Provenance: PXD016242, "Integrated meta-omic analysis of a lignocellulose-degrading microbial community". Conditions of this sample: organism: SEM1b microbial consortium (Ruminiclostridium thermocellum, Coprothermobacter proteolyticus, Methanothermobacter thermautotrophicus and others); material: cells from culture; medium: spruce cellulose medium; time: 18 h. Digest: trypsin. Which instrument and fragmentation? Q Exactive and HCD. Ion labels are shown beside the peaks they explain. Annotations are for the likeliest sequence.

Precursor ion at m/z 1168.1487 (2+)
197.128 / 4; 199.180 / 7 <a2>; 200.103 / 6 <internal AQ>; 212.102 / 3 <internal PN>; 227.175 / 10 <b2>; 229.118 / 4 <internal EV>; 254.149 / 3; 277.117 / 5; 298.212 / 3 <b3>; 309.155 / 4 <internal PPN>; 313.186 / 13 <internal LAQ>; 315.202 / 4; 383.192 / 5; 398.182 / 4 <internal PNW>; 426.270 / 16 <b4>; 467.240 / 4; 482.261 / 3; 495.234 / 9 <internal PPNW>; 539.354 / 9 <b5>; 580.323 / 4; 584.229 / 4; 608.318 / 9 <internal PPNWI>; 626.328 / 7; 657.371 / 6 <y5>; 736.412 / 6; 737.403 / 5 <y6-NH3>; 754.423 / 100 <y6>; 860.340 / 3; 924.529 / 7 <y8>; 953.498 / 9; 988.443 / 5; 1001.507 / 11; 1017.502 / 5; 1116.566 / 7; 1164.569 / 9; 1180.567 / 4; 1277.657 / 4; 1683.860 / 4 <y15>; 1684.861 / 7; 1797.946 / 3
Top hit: ILAQIITEATEEVGIPPNWIK, probability 0.90
Modified residues: none
Formula: C108H175N25O32
Theoretical neutral mass: 2334.2835 Da
Measured neutral mass: 2334.283 Da
Stretches of unproven order: T7-V13, G14-I15, P17-K21